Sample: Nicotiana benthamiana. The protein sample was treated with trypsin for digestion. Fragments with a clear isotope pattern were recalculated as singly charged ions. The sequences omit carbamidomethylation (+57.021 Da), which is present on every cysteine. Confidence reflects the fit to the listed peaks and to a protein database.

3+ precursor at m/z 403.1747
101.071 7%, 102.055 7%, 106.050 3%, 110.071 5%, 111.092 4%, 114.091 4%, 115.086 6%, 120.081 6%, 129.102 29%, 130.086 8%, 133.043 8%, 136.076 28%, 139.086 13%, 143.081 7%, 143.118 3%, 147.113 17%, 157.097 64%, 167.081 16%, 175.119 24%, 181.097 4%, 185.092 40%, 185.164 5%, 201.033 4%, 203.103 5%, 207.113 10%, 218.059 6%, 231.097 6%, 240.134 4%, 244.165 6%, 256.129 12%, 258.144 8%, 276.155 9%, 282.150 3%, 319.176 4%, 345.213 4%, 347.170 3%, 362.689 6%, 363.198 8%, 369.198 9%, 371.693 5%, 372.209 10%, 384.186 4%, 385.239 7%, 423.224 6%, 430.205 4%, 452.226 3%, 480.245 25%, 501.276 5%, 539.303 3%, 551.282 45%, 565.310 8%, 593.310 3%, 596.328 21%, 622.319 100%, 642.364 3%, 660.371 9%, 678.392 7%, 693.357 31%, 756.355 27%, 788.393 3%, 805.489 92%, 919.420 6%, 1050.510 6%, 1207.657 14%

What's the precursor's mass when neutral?
From (m/z − 1.00728) × 3 we get 1206.502 Da.

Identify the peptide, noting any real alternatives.
GCAYCGGLGHR
Est. probability: 99%
Next best: n/a

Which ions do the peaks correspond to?
110.071 = H immonium; 133.043 = C(cam) immonium; 136.076 = Y immonium; 175.119 = y1; 218.059 = b2; 369.198 = y3; 539.303 = y5; 596.328 = y6; 756.355 = y7; 919.420 = y8